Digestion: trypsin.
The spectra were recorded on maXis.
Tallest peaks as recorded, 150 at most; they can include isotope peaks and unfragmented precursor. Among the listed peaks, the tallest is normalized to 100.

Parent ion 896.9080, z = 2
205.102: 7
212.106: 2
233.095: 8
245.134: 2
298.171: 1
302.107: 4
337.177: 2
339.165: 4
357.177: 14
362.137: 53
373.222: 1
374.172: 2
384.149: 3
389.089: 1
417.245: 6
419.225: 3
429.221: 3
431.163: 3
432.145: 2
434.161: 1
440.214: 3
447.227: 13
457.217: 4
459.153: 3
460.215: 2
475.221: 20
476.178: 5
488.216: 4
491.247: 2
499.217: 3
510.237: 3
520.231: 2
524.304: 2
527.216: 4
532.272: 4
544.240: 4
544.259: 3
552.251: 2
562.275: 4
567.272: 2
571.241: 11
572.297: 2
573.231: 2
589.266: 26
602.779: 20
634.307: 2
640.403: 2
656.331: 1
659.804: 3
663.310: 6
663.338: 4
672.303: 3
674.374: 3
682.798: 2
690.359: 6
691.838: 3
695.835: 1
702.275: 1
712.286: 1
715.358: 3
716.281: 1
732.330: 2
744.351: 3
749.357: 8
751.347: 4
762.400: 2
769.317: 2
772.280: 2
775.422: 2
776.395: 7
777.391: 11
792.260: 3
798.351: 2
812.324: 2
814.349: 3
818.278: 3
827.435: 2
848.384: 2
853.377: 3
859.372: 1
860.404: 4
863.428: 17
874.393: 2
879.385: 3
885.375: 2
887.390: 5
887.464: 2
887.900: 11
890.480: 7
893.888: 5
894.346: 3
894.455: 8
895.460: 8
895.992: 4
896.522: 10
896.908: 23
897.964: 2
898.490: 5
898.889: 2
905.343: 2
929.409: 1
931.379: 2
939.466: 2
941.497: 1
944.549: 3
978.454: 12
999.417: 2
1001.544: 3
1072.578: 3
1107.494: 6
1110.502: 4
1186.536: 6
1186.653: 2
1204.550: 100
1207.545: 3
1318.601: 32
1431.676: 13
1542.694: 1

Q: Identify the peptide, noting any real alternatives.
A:
1) TMEINPEN(deam)SIMDELR (0.99)

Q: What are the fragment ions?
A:
| m/z | ion |
|---|---|
| 417.245 | y3 +ELR |
| 532.272 | y4 +D |
| 663.310 | y5 +M |
| 776.395 | y6 +I |
| 863.428 | y7 +S |
| 978.454 | y8 +N(deam) |
| 1107.494 | y9 +E |
| 1204.550 | y10 +P |
| 602.779 | y10²⁺ |
| 1318.601 | y11 +N |
| 659.804 | y11²⁺ |
| 1431.676 | y12 +I |
| 233.095 | b2 +TM |
| 362.137 | b3 +E |
| 475.221 | b4 +I |
| 589.266 | b5 +N |
| 1186.536 | y10-H2O |
| 1542.694 | y13-H2O |
| 205.102 | a2 |
| 447.227 | a4 |
| 887.900 | precursor-H2O²⁺ |
| 896.908 | precursor²⁺ |
| 339.165 | int(EIN-H2O) |
| 357.177 | int(EIN) |
| 374.172 | int(MEI) |
| 488.216 | int(MEIN) |

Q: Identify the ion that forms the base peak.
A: The signal at m/z 1204.550 corresponds to y10, namely the last 10 residues (PENSIMDELR), charge 1+.

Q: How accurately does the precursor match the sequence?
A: Calculated m/z: 896.9082; error: -0.3 ppm.